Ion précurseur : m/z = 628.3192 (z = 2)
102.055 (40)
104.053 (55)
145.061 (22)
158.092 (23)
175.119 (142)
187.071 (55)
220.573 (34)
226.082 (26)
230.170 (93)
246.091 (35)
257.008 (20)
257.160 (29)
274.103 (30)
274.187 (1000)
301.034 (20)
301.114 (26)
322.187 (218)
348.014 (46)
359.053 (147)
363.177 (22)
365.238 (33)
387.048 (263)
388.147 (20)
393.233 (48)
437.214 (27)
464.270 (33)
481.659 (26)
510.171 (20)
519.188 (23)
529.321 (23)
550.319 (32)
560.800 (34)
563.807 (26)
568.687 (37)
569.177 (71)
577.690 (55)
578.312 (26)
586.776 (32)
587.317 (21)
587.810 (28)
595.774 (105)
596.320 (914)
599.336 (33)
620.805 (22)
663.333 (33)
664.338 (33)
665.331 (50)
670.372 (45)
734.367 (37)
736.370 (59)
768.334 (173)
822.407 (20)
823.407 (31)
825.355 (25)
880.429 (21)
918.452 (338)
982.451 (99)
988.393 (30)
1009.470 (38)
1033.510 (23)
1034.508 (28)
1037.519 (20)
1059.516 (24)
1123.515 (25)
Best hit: [TMT6plex]-YANM[Oxidation]AADVR [high]
Error: +0.7 ppm
Bond coverage: 5 of 8
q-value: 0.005
Source protein: 3-methyl-2-oxobutanoate hydroxymethyltransferase (panB, A0A6P1Z9Z6)
Residues: 235-243
Observed mass: 1254.624 Da
Peak labels:
y1 +R 175.12
y2 +V 274.19
b1 +[TMT6plex]-Y 393.23
b2 +A 464.27
b3 +N 578.31
b7 982.45
y1-17 158.09
y2-17 257.16
b7-64 918.45
a1 365.24
a3 550.32
prec-64^2 596.32
immonium M 104.05
tag ion 230.17

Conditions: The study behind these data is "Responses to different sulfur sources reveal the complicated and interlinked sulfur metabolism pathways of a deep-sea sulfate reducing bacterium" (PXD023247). The sample derives from Oceanidesulfovibrio marinus. Sample conditions: run type: fraction series; strain: CS1; material: cells. Enzyme: trypsin. Acquisition: HCD on Q Exactive Plus.